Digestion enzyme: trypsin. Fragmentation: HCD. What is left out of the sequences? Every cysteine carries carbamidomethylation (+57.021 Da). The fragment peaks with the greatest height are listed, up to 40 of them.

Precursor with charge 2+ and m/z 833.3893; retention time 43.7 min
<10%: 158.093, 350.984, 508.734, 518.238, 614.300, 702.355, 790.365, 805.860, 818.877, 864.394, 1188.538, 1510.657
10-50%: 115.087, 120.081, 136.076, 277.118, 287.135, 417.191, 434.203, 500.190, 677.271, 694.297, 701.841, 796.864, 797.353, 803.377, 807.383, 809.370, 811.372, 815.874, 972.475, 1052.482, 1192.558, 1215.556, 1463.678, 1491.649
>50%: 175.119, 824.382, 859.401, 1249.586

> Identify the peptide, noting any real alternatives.
(ac)-SMRGGYIGSTYFER - 99%

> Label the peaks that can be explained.
imm(F): 120.081
imm(Y): 136.076
y1-NH3: 158.093
y1: 175.119
int. FE: 277.118
y2-NH3: 287.135
b3: 417.191
y3-NH3: 434.203
b10-NH3^2+: 518.238
y4: 614.300
b6-NH3: 677.271
b6: 694.297
b7-NH3: 790.365
b7: 807.383
prec-H2O^2+: 824.382
y7: 859.401
b8: 864.394
y8: 972.475
b10: 1052.482
y10: 1192.558
b11: 1215.556
y11: 1249.586
b13: 1491.649

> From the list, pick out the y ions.
y1, y4, y7, y8, y10 and y11.

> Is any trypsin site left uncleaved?
1 found, after R3.

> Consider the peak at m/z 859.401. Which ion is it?
m/z 859.401: y7, the last 7 residues (GSTYFER), charge 1+.